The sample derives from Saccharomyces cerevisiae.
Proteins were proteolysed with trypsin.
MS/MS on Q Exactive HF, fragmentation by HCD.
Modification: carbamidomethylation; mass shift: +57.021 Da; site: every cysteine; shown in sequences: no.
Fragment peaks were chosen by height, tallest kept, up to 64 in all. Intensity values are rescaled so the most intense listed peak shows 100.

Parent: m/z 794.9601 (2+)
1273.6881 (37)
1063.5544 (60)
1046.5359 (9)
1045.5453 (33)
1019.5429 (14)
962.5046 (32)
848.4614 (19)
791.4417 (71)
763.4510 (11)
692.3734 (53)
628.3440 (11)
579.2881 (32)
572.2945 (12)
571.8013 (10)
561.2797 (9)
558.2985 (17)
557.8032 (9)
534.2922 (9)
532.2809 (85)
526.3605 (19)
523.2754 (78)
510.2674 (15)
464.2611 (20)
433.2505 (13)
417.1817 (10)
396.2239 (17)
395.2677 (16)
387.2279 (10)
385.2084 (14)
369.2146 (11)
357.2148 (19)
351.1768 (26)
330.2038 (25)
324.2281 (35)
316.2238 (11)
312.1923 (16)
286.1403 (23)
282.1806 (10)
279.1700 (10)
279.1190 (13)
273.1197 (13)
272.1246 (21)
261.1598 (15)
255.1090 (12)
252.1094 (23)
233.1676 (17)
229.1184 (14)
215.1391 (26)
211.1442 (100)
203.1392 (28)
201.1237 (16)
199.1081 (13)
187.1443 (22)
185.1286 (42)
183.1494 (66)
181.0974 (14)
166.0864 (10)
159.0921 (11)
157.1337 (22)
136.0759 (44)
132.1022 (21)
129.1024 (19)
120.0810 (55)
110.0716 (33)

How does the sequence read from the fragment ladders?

Precursor neutral mass is 1587.906 Da (m/z 794.9601, charge state 2+).

From a start of water plus a proton (19.018), the y ions read from the C-terminal end:
y1 132.1022: +113.0844 = L/I
y2 203.1392: +71.0370 = A
y3 316.2238: +113.0846 = L/I
y5 526.3605: +210.1367 = possibly L/I + P (order not shown)
End of the y ladder to MH+: 1062.55 = a gap, not read here

b ladder, starting at 1.007 for a proton, read from the N-terminus:
b2 252.1094: +251.1021 = possibly H + N (order not shown)
b3 351.1768: +99.0674 = V
b4 464.2611: +113.0843 = L/I
b5 579.2881: +115.0270 = D
b6 692.3734: +113.0853 = L/I
b7 791.4417: +99.0683 = V
b8 848.4614: +57.0197 = G
b9 962.5046: +114.0432 = N
b10 1063.5544: +101.0498 = T
b12 1273.6881: +210.1337 = possibly L/I + P (order not shown)
From: last b ion; to: whole peptide (MH+ - H2O); difference: 297.21 = a gap, not read here

So far the sequence reads [251.1021]VLDLVGNT[210.1337]LAL, with masses in place of the unread parts. Read L as L or I.

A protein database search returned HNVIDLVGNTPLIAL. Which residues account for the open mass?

251.1021 = HN (calculated 251.102)
210.1337 = PL (calculated 210.137)
Peptide mass: 1587.898 Da (calculated).

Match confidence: high, 99%
Peaks accounted for: 110.0716 [H immonium]; 132.1022 [y1]; 181.0974 [int(TP-H2O)]; 183.1494 [int(PL-CO)]; 185.1286 [y2-H2O]; 199.1081 [int(TP)]; 201.1237 [int(ID-CO)]; 203.1392 [y2]; 211.1442 [int(PL)]; 229.1184 [int(ID)]; 252.1094 [b2]; 255.1090 [int(GNT-H2O)]; 273.1197 [int(GNT)]; 312.1923 [int(TPL)]; 316.2238 [y3]; 324.2281 [int(PLI)]; 351.1768 [b3]; 385.2084 [int(DLVG)]; 395.2677 [int(PLIA)]; 396.2239 [b7++]; 464.2611 [b4]; 523.2754 [b10-H2O++]; 526.3605 [y5]; 532.2809 [b10++]; 561.2797 [b5-H2O]; 571.8013 [b11-H2O++]; 572.2945 [b11-NH3++]; 579.2881 [b5]; 628.3440 [b12-H2O++]; 692.3734 [b6]; 763.4510 [a7]; 791.4417 [b7]; 848.4614 [b8]; 962.5046 [b9]; 1045.5453 [b10-H2O]; 1046.5359 [b10-NH3]; 1063.5544 [b10]; 1273.6881 [b12]